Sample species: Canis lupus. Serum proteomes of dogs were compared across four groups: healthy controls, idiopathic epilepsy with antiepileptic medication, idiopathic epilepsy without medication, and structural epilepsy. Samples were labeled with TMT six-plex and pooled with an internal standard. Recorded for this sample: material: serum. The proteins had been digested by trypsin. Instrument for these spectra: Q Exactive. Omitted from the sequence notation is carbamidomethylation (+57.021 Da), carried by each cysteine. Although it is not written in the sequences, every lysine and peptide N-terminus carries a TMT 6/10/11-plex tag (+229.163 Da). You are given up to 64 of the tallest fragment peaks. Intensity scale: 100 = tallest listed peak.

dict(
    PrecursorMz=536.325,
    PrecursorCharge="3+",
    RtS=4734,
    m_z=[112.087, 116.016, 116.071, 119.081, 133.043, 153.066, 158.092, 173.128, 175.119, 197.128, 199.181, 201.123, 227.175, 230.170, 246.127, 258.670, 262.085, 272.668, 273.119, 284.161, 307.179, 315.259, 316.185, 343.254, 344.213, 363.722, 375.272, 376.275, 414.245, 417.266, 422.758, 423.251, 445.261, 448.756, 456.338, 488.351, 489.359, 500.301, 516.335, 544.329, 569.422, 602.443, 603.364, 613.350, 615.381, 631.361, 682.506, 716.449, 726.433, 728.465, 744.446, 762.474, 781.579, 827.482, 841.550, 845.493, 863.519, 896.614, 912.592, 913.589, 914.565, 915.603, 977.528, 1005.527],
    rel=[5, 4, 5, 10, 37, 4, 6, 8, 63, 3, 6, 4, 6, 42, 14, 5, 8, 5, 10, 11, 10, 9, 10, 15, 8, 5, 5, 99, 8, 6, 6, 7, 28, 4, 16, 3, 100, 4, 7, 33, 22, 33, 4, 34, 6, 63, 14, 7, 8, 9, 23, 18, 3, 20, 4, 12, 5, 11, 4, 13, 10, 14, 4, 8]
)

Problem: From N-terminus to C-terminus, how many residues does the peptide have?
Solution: Residue count: 10.

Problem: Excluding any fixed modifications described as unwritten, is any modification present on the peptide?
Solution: Modifications to report: none.

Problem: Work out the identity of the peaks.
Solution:
| m/z | ion |
|---|---|
| 133.043 | imm(C(cam)) |
| 173.128 | internal TV-CO |
| 199.181 | internal LI-CO |
| 201.123 | internal TV |
| 227.175 | internal LI |
| 230.170 | cleaved tag |
| 262.085 | internal TC |
| 344.213 | b1+ |
| 376.275 | y1+ |
| 417.266 | a2+ |
| 445.261 | b2+ |
| 489.359 | y2+ |
| 516.335 | a3+ |
| 544.329 | b3+ |
| 602.443 | y3+ |
| 603.364 | a4+ |
| 613.350 | b4-H2O+ |
| 631.361 | b4+ |
| 716.449 | a5+ |
| 726.433 | b5-H2O+ |
| 744.446 | b5+ |
| 762.474 | y4+ |
| 827.482 | b6-H2O+ |
| 845.493 | b6+ |
| 863.519 | y5+ |
| 977.528 | a7+ |
| 1005.527 | b7+ |

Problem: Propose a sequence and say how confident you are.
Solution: NTVSLTCLIK - 99%

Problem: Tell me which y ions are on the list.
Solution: y1, y2, y3, y4 and y5.

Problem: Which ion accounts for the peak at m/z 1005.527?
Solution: m/z 1005.527 corresponds to b7+, i.e. the first 7 residues (NTVSLTC), charge 1+.